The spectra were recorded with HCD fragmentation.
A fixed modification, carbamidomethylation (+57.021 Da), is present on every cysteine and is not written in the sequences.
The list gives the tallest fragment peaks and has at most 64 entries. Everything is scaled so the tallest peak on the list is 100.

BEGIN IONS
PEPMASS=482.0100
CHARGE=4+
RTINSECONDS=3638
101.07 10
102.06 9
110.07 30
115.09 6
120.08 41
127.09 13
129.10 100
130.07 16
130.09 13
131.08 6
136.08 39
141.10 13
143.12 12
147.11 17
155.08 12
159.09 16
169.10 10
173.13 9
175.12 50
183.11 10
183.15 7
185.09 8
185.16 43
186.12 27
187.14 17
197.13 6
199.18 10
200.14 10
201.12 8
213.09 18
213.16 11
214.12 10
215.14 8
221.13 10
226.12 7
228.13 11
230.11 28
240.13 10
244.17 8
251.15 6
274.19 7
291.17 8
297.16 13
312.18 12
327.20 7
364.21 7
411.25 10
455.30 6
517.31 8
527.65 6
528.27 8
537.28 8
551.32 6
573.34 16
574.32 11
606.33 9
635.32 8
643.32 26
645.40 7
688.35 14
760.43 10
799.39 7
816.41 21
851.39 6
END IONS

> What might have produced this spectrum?
VINVTLPDEKQNYVHR - very strong

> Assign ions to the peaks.
101.07: Q immonium, 102.06: E immonium, 110.07: H immonium, 136.08: Y immonium, 175.12: y1, 185.16: a2, 213.16: b2, 312.18: y2, 327.20: b3, 411.25: y3, 528.27: y8-H2O++, 537.28: y8++, 574.32: y4, 643.32: y10++, 688.35: y5, 799.39: y6-NH3, 816.41: y6

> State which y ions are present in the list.
y1, y2, y3, y4, y5, y6, y8 and y10.